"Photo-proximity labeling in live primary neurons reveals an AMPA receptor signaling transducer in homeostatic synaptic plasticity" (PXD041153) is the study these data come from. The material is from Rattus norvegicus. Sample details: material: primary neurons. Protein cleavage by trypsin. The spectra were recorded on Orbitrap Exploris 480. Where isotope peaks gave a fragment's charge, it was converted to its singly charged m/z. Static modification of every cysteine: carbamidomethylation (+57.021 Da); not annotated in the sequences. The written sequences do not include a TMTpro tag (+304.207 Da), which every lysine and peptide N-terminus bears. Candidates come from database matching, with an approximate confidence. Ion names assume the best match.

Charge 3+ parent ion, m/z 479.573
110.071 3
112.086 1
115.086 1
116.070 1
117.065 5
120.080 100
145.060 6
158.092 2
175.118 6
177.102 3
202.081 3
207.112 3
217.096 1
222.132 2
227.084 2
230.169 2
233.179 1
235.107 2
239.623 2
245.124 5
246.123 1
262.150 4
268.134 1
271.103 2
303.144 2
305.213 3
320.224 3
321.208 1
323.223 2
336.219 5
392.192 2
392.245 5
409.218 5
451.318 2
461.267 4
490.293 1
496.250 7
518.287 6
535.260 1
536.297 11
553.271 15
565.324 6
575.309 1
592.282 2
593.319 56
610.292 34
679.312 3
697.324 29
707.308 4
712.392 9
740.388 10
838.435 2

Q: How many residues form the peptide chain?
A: Number of residues: 12.

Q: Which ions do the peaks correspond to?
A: 112.086 (immonium R-NH3); 117.065 (internal SG-CO); 120.080 (immonium F); 145.060 (internal SG); 158.092 (y1-NH3); 175.118 (y1); 202.081 (internal SGG); 207.112 (internal FS-CO); 217.096 (internal FS-H2O); 235.107 (internal FS); 239.623 (y4-H2O(2+)); 245.124 (y2-NH3); 262.150 (y2); 268.134 (y5-H2O(2+)); 305.213 (intact tag); 392.192 (y3-NH3); 392.245 (b1); 409.218 (y3); 461.267 (b2-H2O); 496.250 (y4); 518.287 (b3-H2O); 535.260 (y5-H2O); 536.297 (b3); 553.271 (y5); 565.324 (a4); 575.309 (b4-H2O); 592.282 (y6-H2O); 593.319 (b4); 610.292 (y6); 679.312 (y7-H2O); 697.324 (y7); 712.392 (a5); 740.388 (b5)

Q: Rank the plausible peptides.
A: {"SSGGFSGGSFSR": 0.99}

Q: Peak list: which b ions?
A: b1, b3, b4 and b5.

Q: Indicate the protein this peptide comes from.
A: Keratin, type I cytoskeletal 10 (Krt10, Q6IFW6), residues 44 to 55; number of other genes with the same peptide: 1.